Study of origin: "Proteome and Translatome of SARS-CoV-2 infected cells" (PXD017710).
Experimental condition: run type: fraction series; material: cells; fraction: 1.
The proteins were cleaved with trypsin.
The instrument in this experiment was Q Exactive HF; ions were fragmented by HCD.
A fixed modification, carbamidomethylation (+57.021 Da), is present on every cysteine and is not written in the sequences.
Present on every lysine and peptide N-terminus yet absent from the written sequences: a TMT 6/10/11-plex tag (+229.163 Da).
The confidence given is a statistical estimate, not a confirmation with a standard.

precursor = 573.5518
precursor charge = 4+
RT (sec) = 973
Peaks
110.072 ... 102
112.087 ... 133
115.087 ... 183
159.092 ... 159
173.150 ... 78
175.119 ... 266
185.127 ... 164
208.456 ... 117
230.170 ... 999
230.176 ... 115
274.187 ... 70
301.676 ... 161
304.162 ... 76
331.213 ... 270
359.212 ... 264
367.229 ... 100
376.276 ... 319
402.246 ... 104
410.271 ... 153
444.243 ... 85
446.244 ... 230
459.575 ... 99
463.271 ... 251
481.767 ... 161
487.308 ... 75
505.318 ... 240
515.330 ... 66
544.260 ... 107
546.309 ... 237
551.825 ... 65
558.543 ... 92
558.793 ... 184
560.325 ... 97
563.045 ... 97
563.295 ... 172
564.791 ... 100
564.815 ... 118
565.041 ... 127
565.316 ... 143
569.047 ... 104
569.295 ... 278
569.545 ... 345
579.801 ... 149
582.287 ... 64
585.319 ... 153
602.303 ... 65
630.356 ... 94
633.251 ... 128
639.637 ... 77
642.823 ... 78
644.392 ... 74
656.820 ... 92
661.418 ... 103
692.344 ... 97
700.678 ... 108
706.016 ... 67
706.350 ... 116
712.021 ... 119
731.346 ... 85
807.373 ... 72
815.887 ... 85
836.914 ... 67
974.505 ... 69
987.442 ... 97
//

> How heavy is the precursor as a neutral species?
It is 2290.178 Da, since (m/z − 1.00728) × 4 gives that value.

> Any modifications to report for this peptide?
No reportable modification.

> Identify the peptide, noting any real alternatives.
ESRPSEEREWDREK - 0.99

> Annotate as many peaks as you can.
230.170 tag ion, 569.545 precursor-NH3⁴⁺+i, 376.276 y1, 569.295 precursor-NH3⁴⁺, 331.213 y3²⁺, 359.212 b1, 505.318 y2, 446.244 b2, 301.676 b3²⁺, 481.767 y5²⁺, 159.092 immonium W, 585.319 b3-NH3, 112.087 immonium R-NH3, 544.260 b11³⁺, 569.047 precursor-H2O⁴⁺, 661.418 y3, 459.575 y8³⁺, 656.820 b9-NH3²⁺, 815.887 b11²⁺, 487.308 y2-H2O, 644.392 y3-NH3, 807.373 b11-NH3²⁺, 836.914 y11-NH3²⁺

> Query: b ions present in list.
b1, b2, b3 and b11.

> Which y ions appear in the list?
y1, y2, y3, y5 and y8.